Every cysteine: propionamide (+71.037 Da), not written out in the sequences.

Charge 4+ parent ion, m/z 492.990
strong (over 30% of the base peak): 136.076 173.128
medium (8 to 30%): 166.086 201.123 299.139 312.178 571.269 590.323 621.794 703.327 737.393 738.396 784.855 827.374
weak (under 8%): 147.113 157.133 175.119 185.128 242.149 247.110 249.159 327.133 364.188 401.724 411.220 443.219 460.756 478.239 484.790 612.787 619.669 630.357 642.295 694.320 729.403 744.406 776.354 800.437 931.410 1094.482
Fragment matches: y1 +R 175.119, y2 +H 312.178, y5 +SQD 642.295, y7 +GQ 827.374, y8^2 +K 478.239, y10^2 +GE 571.269, y11^2 +T 621.794, y12^2 +Y 703.327, y13^2 +Y 784.855, b2 +SI 201.123, y11-H2O^2 612.787, y12-H2O^2 694.320, a2 173.128, YY-CO internal 299.139, YY internal 327.133, SLY internal 364.188, immonium Y 136.076
Hits:
- SISLYYTGEKGQSQDHR: 0.99
Bond coverage: 10 of 16 | Protein: Nucleolin (NCL, E1B8K6) | Residues: 468-484 | Precursor neutral mass: 1967.931 Da

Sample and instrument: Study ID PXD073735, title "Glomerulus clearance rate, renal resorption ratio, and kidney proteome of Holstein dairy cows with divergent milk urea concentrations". Source species: Bos taurus. Sample conditions: strain: German Holstein; material: kidney cortex and medulla; medium: total mixed ration, 15% crude protein. Protease for the digest: trypsin. Tandem mass spectra were obtained on Q Exactive HF.